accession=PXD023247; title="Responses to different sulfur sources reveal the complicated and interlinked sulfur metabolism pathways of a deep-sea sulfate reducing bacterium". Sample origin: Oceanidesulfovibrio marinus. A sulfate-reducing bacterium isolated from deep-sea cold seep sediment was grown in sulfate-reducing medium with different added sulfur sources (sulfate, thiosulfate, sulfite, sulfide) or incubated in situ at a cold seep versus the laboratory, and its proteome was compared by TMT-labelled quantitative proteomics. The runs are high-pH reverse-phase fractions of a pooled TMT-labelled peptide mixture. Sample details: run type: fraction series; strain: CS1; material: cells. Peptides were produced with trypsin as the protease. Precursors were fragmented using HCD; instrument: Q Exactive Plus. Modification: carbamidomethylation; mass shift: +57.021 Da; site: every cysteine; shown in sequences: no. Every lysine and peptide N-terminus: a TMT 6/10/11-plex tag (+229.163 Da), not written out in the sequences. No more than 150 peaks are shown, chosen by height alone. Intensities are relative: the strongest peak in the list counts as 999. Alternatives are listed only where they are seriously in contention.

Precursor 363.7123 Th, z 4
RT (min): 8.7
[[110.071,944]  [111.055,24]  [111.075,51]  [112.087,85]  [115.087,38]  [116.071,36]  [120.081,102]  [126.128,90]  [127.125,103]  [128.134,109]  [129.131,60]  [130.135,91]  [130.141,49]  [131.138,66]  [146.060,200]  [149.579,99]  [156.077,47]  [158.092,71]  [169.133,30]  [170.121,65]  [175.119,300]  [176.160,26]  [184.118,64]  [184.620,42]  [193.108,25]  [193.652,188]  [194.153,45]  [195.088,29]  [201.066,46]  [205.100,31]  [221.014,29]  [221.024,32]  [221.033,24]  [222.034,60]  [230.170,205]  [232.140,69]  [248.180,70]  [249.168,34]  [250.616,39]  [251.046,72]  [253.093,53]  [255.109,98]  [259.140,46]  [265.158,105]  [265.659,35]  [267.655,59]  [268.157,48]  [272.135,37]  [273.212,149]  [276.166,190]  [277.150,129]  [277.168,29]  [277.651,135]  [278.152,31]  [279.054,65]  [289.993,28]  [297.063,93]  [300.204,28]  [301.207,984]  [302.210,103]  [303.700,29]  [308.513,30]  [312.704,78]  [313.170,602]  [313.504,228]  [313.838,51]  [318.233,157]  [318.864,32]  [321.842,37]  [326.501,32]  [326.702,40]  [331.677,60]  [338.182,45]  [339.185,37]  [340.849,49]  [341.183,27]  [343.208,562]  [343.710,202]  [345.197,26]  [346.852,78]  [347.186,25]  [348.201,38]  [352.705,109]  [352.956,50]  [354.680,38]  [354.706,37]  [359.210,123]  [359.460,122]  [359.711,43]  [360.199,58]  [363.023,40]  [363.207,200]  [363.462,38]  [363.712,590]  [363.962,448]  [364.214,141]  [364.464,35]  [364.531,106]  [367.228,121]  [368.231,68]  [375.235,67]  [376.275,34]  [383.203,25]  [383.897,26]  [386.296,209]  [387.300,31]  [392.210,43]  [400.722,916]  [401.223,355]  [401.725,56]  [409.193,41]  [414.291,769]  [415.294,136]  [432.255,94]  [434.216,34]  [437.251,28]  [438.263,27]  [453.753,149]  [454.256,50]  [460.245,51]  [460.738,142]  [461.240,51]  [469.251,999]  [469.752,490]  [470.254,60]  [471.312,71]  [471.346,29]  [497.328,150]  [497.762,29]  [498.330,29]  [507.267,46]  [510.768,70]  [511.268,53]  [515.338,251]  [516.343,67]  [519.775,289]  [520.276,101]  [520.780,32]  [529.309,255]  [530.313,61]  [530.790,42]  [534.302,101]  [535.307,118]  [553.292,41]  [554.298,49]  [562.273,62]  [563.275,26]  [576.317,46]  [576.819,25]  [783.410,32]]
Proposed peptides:
  AITHDRPGVTR - 99%
Elemental formula: C59[13C]4H107N20[15N]O18; Calculated monoisotopic mass: 1450.8207 Da; Precursor error: -0.5 ppm; Matched intensity: 75%; Backbone bonds with an ion: 10 of 10; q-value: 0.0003; Protein: GTPase Der (der, A0ABX6NJX6); Position in protein: 30-40; Organism: Oceanidesulfovibrio marinus
Peaks accounted for: imm H 110.07 | imm H isotope 111.08 | imm R-17 112.09 | reporter 126.13 | reporter 127.13 | reporter 128.13 | reporter 129.13 | reporter 130.14 | reporter 130.14 | reporter 131.14 | y1-17 158.09 | y1 175.12 | whole tag 230.17 | int. HD 253.09 | y2-17 259.14 | y5^2 265.16 | y5^2 isotope 265.66 | int. DR 272.14 | a1 273.21 | y2 276.17 | y2 isotope 277.17 | b1 301.21 | b1 isotope 302.21 | b6^3 308.51 | y8^3 313.17 | y8^3 isotope 313.50 | y8^3 2nd isotope 313.84 | b4^2 326.70 | y6^2 343.21 | y6^2 isotope 343.71 | y9^3 346.85 | y9^3 isotope 347.19 | precursor-18^4 359.21 | precursor-18^4 isotope 359.46 | precursor-18^4 2nd isotope 359.71 | precursor^4 363.71 | precursor^4 isotope 363.96 | precursor^4 2nd isotope 364.21 | precursor^4 3rd isotope 364.46 | y3 375.24 | a2 386.30 | a2 isotope 387.30 | y7-17^2 392.21 | y7^2 400.72 | y7^2 isotope 401.22 | y7^2 2nd isotope 401.73 | int. HDR 409.19 | b2 414.29 | b2 isotope 415.29 | y4 432.26 | b6-17^2 453.75 | b6-17^2 isotope 454.26 | y8-18^2 460.25 | y8-17^2 460.74 | y8-17^2 isotope 461.24 | y8^2 469.25 | y8^2 isotope 469.75 | y8^2 2nd isotope 470.25 | b3-18 497.33 | b3-18 isotope 498.33 | y9-18^2 510.77 | y9-18^2 isotope 511.27 | b3 515.34 | b3 isotope 516.34 | y9^2 519.78 | y9^2 isotope 520.28 | y9^2 2nd isotope 520.78 | y5 529.31 | y5 isotope 530.31 | b8-17^2 530.79 | y10^2 576.32 | y10^2 isotope 576.82 | y7-17 783.41